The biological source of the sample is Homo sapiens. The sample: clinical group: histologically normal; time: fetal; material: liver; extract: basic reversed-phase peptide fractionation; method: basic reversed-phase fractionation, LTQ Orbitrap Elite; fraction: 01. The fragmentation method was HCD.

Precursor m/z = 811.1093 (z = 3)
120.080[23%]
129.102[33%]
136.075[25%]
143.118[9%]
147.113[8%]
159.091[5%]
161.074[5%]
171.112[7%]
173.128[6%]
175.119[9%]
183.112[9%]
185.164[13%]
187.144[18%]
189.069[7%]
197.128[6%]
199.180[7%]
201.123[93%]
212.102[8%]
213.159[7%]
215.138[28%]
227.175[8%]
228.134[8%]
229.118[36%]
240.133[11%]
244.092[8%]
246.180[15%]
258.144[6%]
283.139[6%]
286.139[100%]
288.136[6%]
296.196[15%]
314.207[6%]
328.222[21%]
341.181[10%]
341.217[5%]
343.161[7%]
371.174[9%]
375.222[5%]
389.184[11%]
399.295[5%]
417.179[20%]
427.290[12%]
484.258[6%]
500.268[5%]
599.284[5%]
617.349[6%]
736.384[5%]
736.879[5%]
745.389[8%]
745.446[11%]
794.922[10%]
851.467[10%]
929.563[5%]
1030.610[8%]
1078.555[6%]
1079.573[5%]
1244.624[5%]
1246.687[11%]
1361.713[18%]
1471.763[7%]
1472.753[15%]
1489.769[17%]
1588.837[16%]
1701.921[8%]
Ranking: {"DLGMVTILVQDTDTALKELEKV": "high, 99%"}
Chemical formula: C106H183N25O37S
Monoisotopic mass: 2430.2927 Da
Precursor error: +5.5 ppm
Intensity explained: 78%
Bonds covered: 14 of 21
From protein: Bifunctional epoxide hydrolase 2 (EPHX2, P34913)
Protein's organism: Homo sapiens
Fragment annotation: 143.12 int(LG-CO); 161.07 int(GM-CO); 171.11 int(LG); 185.16 int(LV-CO); 187.14 int(TI-CO); 189.07 int(GM); 197.13 int(TI-H2O); 199.18 int(IL-CO); 201.12 a2; 213.16 int(LV); 215.14 int(TI); 227.18 int(IL); 228.13 int(VQ); 229.12 b2; 244.09 int(QD); 246.18 y2; 258.14 a3; 286.14 b3; 288.14 int(GMV); 296.20 int(VTI-H2O); 314.21 int(VTI); 328.22 int(TIL); 341.22 int(LVQ); 343.16 int(VQD); 375.22 y3; 389.18 a4; 417.18 b4; 427.29 int(VTIL); 500.27 int(KELE); 599.28 b6-H2O; 617.35 y5; 736.38 y13-H2O^2+; 736.88 y13-NH3^2+; 745.39 y13^2+; 745.45 y6; 794.92 y14^2+; 851.47 y15^2+; 929.56 y8; 1030.61 y9; 1246.69 y11; 1361.71 y12; 1471.76 y13-H2O; 1472.75 y13-NH3; 1489.77 y13; 1588.84 y14; 1701.92 y15